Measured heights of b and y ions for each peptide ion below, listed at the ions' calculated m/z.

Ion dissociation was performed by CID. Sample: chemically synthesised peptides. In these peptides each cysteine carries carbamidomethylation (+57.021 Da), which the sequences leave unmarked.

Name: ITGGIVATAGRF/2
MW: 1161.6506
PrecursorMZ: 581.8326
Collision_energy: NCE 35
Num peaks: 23
215.139 50 b(2)
311.669 40 y(6)++
322.187 40 y(2)
329.182 180 b(4)
379.209 260 y(3)
442.266 370 b(5)
450.246 260 y(4)
474.767 20 y(10)++
499.293 819 b(11)++
525.291 60 y(11)++
541.334 250 b(6)
551.294 410 y(5)
612.372 180 b(7)
622.331 689 y(6)
713.419 60 b(8)
721.399 999 y(7)
784.456 130 b(9)
834.483 70 y(8)
841.478 30 b(10)
891.505 40 y(9)
948.526 390 y(10)
997.579 40 b(11)
1049.574 50 y(11)

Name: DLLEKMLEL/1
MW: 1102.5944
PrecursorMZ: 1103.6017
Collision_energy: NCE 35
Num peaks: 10
342.202 20 b(3)
471.245 90 b(4)
599.340 80 b(5)
633.364 90 y(5)
730.380 370 b(6)
762.407 60 y(6)
843.464 609 b(7)
875.491 50 y(7)
972.507 999 b(8)
988.575 100 y(8)

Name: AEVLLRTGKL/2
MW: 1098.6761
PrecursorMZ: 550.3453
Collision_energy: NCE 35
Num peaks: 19
201.087 490 b(2)
260.197 70 y(2)
300.155 509 b(3)
317.218 40 y(3)
400.771 130 y(7)++
413.239 230 b(4)
418.266 220 y(4)
450.305 999 y(8)++
484.798 200 b(9)++
514.827 100 y(9)++
526.324 90 b(5)
574.367 410 y(5)
682.425 280 b(6)
687.451 679 y(6)
783.472 100 b(7)
800.535 579 y(7)
840.494 180 b(8)
899.604 290 y(8)
968.589 50 b(9)

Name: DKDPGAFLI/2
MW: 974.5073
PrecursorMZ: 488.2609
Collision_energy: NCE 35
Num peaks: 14
244.129 80 b(2)
245.186 180 y(2)
359.156 120 b(3)
366.172 40 b(7)++
392.254 170 y(3)
422.714 999 b(8)++
456.209 20 b(4)
463.292 10 y(4)
513.230 10 b(5)
584.267 250 b(6)
617.366 140 y(6)
731.336 400 b(7)
732.393 380 y(7)
844.420 480 b(8)

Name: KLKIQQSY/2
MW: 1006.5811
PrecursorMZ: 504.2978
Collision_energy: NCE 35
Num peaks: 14
182.081 478 y(1)
242.186 478 b(2)
269.113 912 y(2)
370.281 608 b(3)
397.172 434 y(3)
413.761 956 b(7)++
483.365 478 b(4)
525.230 174 y(4)
611.424 521 b(5)
638.314 217 y(5)
739.482 869 b(6)
766.409 782 y(6)
826.515 261 b(7)
879.493 999 y(7)

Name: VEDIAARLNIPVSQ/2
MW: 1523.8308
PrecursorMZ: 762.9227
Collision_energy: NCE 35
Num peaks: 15
234.108 40 y(2)
430.230 529 y(4)
543.314 40 y(5)
646.372 10 b(12)++
657.357 10 y(6)
689.888 40 b(13)++
755.405 10 b(7)
868.489 30 b(8)
926.542 10 y(8)
982.532 50 b(9)
997.579 10 y(9)
1068.616 20 y(10)
1095.616 999 b(10)
1291.737 60 b(12)
1378.769 20 b(13)

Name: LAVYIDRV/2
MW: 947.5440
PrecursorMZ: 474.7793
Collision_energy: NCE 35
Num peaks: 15
185.128 182 b(2)
274.187 161 y(2)
284.197 101 b(3)
382.719 172 y(6)++
389.214 101 y(3)
416.240 999 b(7)++
418.237 30 y(7)++
447.260 111 b(4)
502.298 182 y(4)
560.344 40 b(5)
665.362 353 y(5)
675.371 20 b(6)
764.430 272 y(6)
831.472 30 b(7)
835.467 40 y(7)

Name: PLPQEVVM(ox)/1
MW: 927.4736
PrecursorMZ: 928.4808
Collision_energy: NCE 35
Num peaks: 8
436.255 60 b(4)
493.233 20 y(4)
565.298 150 b(5)
621.291 10 y(5)
664.366 440 b(6)
718.344 999 y(6)
763.435 599 b(7)
831.428 20 y(7)

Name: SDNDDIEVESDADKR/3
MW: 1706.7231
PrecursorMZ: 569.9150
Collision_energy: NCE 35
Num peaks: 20
175.119 20 y(1)
203.066 50 b(2)
245.143 10 y(4)++
303.214 50 y(2)
346.172 20 y(6)++
410.693 30 y(7)++
432.136 30 b(4)
460.228 50 y(8)++
489.278 10 y(4)
524.749 180 y(9)++
547.163 30 b(5)
581.291 80 y(10)++
638.804 90 y(11)++
660.247 10 b(6)
691.337 20 y(6)
696.318 220 y(12)++
753.339 999 y(13)++
789.290 30 b(7)
810.853 90 y(14)++
820.380 20 y(7)

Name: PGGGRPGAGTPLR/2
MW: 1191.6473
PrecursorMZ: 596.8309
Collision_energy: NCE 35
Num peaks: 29
175.119 90 y(1)
212.103 20 b(3)
269.124 30 b(4)
288.203 20 y(2)
325.672 30 b(8)++
384.722 30 y(8)++
385.256 90 y(3)
404.707 70 b(10)++
425.226 320 b(5)
453.233 50 b(11)++
462.772 30 y(9)++
486.303 30 y(4)
491.283 30 y(10)++
509.775 40 b(12)++
519.794 180 y(11)++
522.278 50 b(6)
543.325 80 y(5)
548.305 110 y(12)++
579.300 220 b(7)
614.362 20 y(6)
650.337 60 b(8)
671.383 40 y(7)
707.358 40 b(9)
768.436 999 y(8)
808.406 160 b(10)
905.459 10 b(11)
924.537 10 y(9)
1018.543 360 b(12)
1038.580 10 y(11)